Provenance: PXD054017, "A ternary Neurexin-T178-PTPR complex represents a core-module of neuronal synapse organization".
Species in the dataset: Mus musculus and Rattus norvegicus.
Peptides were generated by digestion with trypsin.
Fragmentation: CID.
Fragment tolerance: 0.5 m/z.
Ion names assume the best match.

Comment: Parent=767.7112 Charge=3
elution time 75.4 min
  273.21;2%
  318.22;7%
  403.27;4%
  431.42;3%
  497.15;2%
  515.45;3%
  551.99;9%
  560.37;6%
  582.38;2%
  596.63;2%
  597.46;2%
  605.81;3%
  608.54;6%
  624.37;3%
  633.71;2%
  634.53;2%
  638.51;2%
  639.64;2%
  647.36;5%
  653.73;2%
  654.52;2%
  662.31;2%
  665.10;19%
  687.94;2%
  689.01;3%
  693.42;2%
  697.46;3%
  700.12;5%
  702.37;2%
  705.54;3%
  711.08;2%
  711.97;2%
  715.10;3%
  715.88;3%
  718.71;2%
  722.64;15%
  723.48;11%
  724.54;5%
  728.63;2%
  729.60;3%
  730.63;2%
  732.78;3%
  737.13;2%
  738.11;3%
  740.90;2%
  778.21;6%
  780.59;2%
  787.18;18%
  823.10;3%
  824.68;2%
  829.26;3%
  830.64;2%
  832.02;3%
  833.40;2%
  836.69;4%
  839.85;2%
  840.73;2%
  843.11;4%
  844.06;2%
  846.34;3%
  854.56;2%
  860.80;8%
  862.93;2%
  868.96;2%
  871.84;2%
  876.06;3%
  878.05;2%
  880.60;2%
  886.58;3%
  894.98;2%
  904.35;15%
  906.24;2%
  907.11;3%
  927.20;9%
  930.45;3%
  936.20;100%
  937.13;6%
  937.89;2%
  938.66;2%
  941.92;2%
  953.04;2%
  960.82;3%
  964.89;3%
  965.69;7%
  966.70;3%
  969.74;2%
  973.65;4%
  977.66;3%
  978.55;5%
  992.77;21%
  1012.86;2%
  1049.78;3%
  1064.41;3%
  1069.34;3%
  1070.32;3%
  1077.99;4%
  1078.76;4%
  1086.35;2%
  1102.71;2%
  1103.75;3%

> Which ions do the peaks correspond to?
560.37 → y5
723.48 → y6 +Y
965.69 → y8 +EI
1102.71 → y9 +H
551.99 → y9²⁺
665.10 → y11²⁺ +LI
722.64 → y12²⁺ +D
787.18 → y13²⁺ +E
860.80 → y14²⁺ +M[Oxidation]
936.20 → y15²⁺ +C[Trioxidation]
992.77 → y16²⁺ +I
318.22 → b3 +FGI
431.42 → b4 +I
927.20 → y15-H2O²⁺
724.54 → y6 13C
966.70 → y8 13C

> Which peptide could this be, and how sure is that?
FGIIC[Trioxidation]M[Oxidation]EDLIHEIYTVGKR
Conf.: probable, 90%

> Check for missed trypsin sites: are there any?
1: after K18.

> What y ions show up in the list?
y5, y6, y8, y9, y11, y12, y13, y14, y15 and y16.

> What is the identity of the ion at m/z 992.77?
The ion at m/z 992.77 is y16²⁺, corresponding to the last 16 residues (ICMEDLIHEIYTVGKR), charge 2+.

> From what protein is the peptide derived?
Large ribosomal subunit protein uL30 (Rpl7, P14148, Mus musculus), residues 204 to 222; it is shared, with other genes numbering 3.